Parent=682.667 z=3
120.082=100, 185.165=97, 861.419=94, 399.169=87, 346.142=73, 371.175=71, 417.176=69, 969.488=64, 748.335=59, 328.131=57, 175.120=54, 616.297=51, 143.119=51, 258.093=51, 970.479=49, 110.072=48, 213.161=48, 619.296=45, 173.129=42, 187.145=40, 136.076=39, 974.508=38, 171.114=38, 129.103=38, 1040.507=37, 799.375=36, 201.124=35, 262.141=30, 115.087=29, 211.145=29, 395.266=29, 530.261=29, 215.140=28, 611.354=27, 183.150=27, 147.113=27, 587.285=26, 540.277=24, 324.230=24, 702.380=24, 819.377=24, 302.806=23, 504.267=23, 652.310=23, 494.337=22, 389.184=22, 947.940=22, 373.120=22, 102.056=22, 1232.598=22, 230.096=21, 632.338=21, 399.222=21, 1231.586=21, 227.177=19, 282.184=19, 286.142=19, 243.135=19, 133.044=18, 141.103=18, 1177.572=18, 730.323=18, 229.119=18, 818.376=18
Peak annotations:
m/z 147.11: y1
m/z 262.14: y2
m/z 504.27: y4
m/z 619.30: y5
m/z 748.34: y6
m/z 861.42: y7
m/z 974.51: y8
m/z 1231.59: y10
m/z 616.30: y10^2
m/z 346.14: b3
m/z 417.18: b4
m/z 530.26: b5
m/z 587.29: b6
m/z 129.10: y1-18
m/z 730.32: y6-18
m/z 328.13: b3-18
m/z 399.17: b4-18
m/z 389.18: a4
m/z 286.14: internal GLD
m/z 371.18: internal PC[Carbamidomethyl]L
m/z 373.12: internal DPC[Carbamidomethyl]
m/z 399.22: internal LGLD
m/z 102.06: imm E
m/z 120.08: imm F
m/z 133.04: imm C(cam)
m/z 1232.60: y10 isotope
Peptide call: [Gln->pyro-Glu]-QFSALGLDPC[Carbamidomethyl]LLEDELDK, 99%
Formula: C90H140N20O32S
Calculated mass: 2044.9663 Da
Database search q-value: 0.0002
Source protein: Sodium-dependent neutral amino acid transporter SLC6A17 (Slc6a17, P31662)
Residues: 416-433
Precursor neutral mass: 2044.979 Da
Residues whose order the peaks leave open: Q1-S3, L7-D8, P9-C10, E15-L16

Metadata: The study's record names Mus musculus and Rattus norvegicus. Enzyme: trypsin. Precursor fragmentation: HCD.